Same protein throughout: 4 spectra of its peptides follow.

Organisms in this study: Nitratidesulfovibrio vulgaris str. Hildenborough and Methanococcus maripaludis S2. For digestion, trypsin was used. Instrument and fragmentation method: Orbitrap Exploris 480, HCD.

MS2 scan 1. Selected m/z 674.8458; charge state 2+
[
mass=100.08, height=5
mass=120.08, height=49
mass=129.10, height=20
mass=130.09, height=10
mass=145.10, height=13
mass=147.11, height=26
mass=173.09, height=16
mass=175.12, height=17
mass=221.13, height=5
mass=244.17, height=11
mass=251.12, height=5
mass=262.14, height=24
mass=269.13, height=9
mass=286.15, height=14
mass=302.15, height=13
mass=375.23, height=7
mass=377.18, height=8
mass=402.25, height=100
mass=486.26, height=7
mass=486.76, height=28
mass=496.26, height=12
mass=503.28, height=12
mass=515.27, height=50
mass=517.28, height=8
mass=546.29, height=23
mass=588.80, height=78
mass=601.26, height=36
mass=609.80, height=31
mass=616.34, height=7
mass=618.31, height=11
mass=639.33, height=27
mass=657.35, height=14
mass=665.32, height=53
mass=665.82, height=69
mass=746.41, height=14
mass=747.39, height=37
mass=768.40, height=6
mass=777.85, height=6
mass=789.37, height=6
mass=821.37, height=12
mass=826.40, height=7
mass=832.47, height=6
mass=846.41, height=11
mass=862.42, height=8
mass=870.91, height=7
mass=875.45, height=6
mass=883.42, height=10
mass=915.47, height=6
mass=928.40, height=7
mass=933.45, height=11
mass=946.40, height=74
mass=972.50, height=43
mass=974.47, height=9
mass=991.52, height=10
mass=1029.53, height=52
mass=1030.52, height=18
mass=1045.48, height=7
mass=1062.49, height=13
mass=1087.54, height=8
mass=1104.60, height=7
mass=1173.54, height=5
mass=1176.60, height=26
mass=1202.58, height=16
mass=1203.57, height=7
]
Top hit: ATFGPEKDQLDK (0.99)
Peak assignments: 147.11 (y1), 262.14 (y2), 375.23 (y3), 503.28 (y4), 618.31 (y5), 746.41 (y6), 875.45 (y7), 972.50 (y8), 486.76 (y8++), 1029.53 (y9), 515.27 (y9++), 1176.60 (y10), 588.80 (y10++), 639.33 (y11++), 173.09 (b2), 377.18 (b4), 846.41 (b8), 974.47 (b9), 1087.54 (b10), 1202.58 (b11), 129.10 (y1-H2O), 130.09 (y1-NH3), 486.26 (y4-NH3), 302.15 (b3-H2O), 145.10 (a2), 120.08 (Imm-F)
Another precursor seems to contribute: EREADMVDVGAR (2+, m/z 674.32): 175.12 (y1), 286.15 (b2), 402.25 (y4), 517.28 (y5), 601.26 (b5), 616.34 (y6), 747.39 (y7), 862.42 (y8), 933.45 (y9), 946.40 (b8), 1062.49 (y10)

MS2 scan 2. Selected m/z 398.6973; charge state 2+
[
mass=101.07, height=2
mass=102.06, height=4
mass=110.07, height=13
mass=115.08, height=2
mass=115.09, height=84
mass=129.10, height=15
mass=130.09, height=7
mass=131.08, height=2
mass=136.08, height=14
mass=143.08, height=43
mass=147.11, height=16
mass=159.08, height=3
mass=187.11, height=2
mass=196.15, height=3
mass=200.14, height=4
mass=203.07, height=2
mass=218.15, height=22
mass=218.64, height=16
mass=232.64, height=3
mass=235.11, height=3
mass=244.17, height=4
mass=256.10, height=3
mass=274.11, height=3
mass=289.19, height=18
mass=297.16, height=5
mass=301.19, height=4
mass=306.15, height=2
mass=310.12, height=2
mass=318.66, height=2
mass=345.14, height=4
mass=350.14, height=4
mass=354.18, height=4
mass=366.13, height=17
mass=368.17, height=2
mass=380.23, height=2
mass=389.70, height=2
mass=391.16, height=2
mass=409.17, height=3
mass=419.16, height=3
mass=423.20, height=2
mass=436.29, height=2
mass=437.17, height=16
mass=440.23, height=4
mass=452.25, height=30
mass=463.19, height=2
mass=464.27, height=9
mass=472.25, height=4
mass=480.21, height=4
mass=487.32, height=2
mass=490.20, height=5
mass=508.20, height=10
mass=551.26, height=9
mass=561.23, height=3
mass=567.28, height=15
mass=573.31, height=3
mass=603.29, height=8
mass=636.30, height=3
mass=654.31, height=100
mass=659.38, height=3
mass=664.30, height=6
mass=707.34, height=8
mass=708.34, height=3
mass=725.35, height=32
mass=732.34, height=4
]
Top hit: AASDYAAK (0.99)
Peak assignments: 147.11 (y1), 218.15 (y2), 289.19 (y3), 452.25 (y4), 567.28 (y5), 654.31 (y6), 725.35 (y7), 143.08 (b2), 345.14 (b4), 508.20 (b5), 129.10 (y1-H2O), 130.09 (y1-NH3), 200.14 (y2-H2O), 636.30 (y6-H2O), 318.66 (y6-H2O++), 707.34 (y7-H2O), 354.18 (y7-H2O++), 490.20 (b5-H2O), 561.23 (b6-H2O), 115.09 (a2), 480.21 (a5), 389.70 (parent-H2O++), 131.08 (internal AS-CO), 159.08 (internal AS), 203.07 (internal SD), 235.11 (internal YA), 256.10 (internal ASD-H2O), 274.11 (internal ASD), 306.15 (internal YAA), 350.14 (internal DYA), 366.13 (internal SDY), 437.17 (internal ASDY), 136.08 (Imm-Y)

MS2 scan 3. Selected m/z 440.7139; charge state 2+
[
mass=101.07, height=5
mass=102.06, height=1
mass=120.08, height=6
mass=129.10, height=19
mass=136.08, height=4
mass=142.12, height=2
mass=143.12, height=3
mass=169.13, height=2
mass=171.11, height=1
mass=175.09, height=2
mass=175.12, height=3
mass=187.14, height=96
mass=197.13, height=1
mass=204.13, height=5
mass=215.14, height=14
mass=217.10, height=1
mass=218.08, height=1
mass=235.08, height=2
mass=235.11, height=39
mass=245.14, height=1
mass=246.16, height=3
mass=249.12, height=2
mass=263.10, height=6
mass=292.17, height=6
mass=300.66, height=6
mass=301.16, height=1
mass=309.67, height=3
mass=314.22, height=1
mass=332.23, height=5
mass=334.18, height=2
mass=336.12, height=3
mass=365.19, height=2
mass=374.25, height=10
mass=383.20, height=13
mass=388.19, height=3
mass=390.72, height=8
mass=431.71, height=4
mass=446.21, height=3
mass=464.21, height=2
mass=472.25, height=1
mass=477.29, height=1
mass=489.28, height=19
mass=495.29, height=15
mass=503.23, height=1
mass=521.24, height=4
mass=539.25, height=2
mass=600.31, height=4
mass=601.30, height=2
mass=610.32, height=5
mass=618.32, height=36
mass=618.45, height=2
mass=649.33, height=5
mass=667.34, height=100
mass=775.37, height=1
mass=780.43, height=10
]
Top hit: DFEDKAR (0.99)
Peak assignments: 175.12 (y1), 246.16 (y2), 374.25 (y3), 489.28 (y4), 245.14 (y4++), 618.32 (y5), 309.67 (y5++), 383.20 (y6++), 263.10 (b2), 472.25 (y4-NH3), 600.31 (y5-H2O), 601.30 (y5-NH3), 300.66 (y5-H2O++), 235.11 (a2), 431.71 (parent-H2O++), 102.06 (Imm-E), 120.08 (Imm-F)
Another precursor seems to contribute: TLGDYKGK (2+, m/z 441.24): 204.13 (y2), 215.14 (b2), 332.23 (y3), 495.29 (y4), 610.32 (y5), 667.34 (y6), 780.43 (y7)

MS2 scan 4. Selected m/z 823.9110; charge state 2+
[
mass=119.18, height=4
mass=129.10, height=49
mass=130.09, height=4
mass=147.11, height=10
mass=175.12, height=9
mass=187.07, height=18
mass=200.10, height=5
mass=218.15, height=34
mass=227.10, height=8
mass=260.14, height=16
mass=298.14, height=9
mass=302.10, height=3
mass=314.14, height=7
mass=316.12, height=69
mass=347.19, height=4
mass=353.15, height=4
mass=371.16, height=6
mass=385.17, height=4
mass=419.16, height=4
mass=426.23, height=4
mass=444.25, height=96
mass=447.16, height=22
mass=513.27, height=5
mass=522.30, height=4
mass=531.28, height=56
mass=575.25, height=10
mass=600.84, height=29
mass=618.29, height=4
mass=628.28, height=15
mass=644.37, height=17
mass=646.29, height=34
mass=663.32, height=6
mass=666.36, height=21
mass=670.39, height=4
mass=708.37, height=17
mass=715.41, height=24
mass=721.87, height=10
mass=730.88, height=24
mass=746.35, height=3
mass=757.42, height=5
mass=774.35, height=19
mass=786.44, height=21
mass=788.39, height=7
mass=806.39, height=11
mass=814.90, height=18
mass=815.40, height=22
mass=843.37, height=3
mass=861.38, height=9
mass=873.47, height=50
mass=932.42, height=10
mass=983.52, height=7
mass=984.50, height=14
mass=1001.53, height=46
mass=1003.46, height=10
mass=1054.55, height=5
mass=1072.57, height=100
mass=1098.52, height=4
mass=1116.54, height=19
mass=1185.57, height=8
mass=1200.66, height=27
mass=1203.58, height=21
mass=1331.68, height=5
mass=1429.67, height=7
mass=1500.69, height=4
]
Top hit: ADEMKAQSAALSPEAK (0.99)
Peak assignments: 147.11 (y1), 218.15 (y2), 347.19 (y3), 444.25 (y4), 531.28 (y5), 644.37 (y6), 715.41 (y7), 786.44 (y8), 873.47 (y9), 1001.53 (y10), 1072.57 (y11), 1200.66 (y12), 600.84 (y12++), 666.36 (y13++), 730.88 (y14++), 788.39 (y15++), 187.07 (b2), 316.12 (b3), 447.16 (b4), 575.25 (b5), 646.29 (b6), 774.35 (b7), 861.38 (b8), 932.42 (b9), 1003.46 (b10), 1116.54 (b11), 1203.58 (b12), 1429.67 (b14), 129.10 (y1-H2O), 130.09 (y1-NH3), 426.23 (y4-H2O), 513.27 (y5-H2O), 983.52 (y10-H2O), 984.50 (y10-NH3), 1054.55 (y11-H2O), 721.87 (y14-H2O++), 628.28 (b6-H2O), 843.37 (b8-H2O), 1185.57 (b12-H2O), 419.16 (a4), 618.29 (a6), 746.35 (a7), 814.90 (parent-H2O++), 815.40 (parent-NH3++), 200.10 (internal AQ), 227.10 (internal PE), 260.14 (internal MK), 298.14 (internal PEA), 314.14 (internal SPE), 385.17 (internal SPEA)

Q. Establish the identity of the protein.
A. Outer membrane protein OmpH, putative (DVU_2370, Q729I1, Nitratidesulfovibrio vulgaris).

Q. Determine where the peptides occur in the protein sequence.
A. ATFGPEKDQLDK (50-61), ADEMKAQSAALSPEAK (70-85), DFEDKAR (98-104), AASDYAAK (128-135).

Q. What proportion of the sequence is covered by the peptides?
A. 43 out of 175 residues (25%).